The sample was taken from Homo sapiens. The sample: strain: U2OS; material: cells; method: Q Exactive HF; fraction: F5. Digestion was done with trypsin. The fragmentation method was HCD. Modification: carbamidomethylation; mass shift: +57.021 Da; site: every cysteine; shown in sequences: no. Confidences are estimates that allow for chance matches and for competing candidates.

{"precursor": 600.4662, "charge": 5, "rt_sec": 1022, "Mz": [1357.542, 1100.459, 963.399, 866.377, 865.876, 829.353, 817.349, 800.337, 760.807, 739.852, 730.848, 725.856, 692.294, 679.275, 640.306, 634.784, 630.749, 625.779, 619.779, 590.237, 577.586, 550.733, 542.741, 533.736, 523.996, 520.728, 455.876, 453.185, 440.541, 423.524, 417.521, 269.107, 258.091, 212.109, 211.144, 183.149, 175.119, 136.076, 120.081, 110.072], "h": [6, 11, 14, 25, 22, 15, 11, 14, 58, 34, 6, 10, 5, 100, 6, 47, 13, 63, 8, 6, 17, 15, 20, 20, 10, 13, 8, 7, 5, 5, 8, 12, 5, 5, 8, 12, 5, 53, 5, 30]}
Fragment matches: 110.072 [imm H], 136.076 [imm Y], 175.119 [y(1)], 183.149 [PL-28 internal], 211.144 [PL internal], 258.091 [PC internal], 269.107 [b(2)], 423.524 [b(12)(3+)], 453.185 [y(10)(3+)], 455.876 [b(13)(3+)], 533.736 [b(10)-18(2+)], 542.741 [b(10)(2+)], 550.733 [y(8)(2+)], 577.586 [y(13)(3+)], 625.779 [b(12)-18(2+)], 630.749 [y(9)(2+)], 634.784 [b(12)(2+)], 640.306 [y(5)], 679.275 [y(10)(2+)], 692.294 [b(6)], 730.848 [b(14)-18(2+)], 739.852 [b(14)(2+)], 760.807 [y(11)(2+)], 800.337 [y(6)], 817.349 [y(12)(2+)], 829.353 [b(7)], 865.876 [y(13)(2+)], 866.377 [y(13)(2+)+i], 963.399 [y(7)], 1100.459 [y(8)], 1357.542 [y(10)]
Call: HMASQHHPGTP(+15.99)APLYPCHYCSYQSR (0.65) / HM(+15.99)ASQHHPGTPAPLYPCHYCSYQSR (0.30)
Source protein: Zinc finger protein 142 (ZNF142, P52746) | Residues: 530-554 | Taxon: Homo sapiens | Observed mass: 2997.295 Da